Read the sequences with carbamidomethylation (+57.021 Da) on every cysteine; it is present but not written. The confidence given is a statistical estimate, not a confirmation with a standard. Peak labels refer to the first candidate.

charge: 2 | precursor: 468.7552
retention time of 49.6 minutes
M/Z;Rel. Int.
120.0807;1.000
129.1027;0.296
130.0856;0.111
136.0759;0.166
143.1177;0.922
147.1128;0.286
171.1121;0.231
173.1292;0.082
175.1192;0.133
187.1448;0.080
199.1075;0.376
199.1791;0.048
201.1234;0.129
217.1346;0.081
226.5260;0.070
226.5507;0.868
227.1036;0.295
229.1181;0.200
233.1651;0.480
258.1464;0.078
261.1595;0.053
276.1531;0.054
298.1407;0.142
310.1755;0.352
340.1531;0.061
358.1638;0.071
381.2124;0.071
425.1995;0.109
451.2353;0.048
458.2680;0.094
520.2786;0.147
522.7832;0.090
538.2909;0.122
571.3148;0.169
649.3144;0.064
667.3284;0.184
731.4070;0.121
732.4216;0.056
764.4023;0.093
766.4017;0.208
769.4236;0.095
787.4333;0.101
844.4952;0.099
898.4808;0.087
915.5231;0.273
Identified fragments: 147.11 (y1), 310.18 (y2), 425.20 (y3), 538.29 (y4), 667.33 (y5), 766.40 (y6), 171.11 (b2), 129.10 (y1-H2O), 130.09 (y1-NH3), 520.28 (y4-H2O), 649.31 (y5-H2O), 381.21 (b4-H2O), 143.12 (a2), 136.08 (Imm-Y)
Suggested sequence: GLVELDYK - almost certain
Error: -0.6 ppm
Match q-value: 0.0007
Neutral mass: 935.496 Da

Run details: In terms of species, the sample is from Fomitopsis pinicola. Digestion was done with trypsin. MS/MS acquired on Orbitrap Exploris 480.